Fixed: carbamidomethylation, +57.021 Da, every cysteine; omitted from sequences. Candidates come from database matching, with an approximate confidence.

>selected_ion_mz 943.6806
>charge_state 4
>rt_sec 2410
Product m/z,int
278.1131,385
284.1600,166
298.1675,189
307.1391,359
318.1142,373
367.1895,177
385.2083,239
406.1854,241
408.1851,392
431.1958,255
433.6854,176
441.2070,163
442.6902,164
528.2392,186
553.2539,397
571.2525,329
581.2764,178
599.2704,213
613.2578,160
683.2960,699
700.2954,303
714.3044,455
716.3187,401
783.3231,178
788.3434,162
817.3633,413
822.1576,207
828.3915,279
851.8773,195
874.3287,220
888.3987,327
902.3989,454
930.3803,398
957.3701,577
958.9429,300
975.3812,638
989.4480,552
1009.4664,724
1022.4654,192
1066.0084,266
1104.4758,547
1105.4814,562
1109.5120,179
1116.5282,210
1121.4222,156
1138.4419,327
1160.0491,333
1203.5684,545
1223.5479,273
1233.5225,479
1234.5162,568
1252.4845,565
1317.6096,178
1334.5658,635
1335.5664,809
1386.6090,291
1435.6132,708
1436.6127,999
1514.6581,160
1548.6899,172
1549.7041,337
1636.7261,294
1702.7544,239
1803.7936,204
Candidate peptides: none found
Measured neutral mass: 3770.693 Da

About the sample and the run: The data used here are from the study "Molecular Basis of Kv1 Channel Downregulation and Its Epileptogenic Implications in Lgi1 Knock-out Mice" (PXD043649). Sample source (organism): Mus musculus. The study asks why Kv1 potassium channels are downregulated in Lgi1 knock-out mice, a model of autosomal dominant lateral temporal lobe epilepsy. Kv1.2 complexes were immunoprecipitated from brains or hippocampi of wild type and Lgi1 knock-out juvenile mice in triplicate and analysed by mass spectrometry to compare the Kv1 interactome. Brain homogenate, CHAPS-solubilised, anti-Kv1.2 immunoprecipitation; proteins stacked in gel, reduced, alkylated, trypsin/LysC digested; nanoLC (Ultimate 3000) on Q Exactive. Conditions of this sample: extract: anti-Kv1.2 immunoprecipitate (CHAPS-solubilised). Cleaved with trypsin. Which instrument? Q Exactive.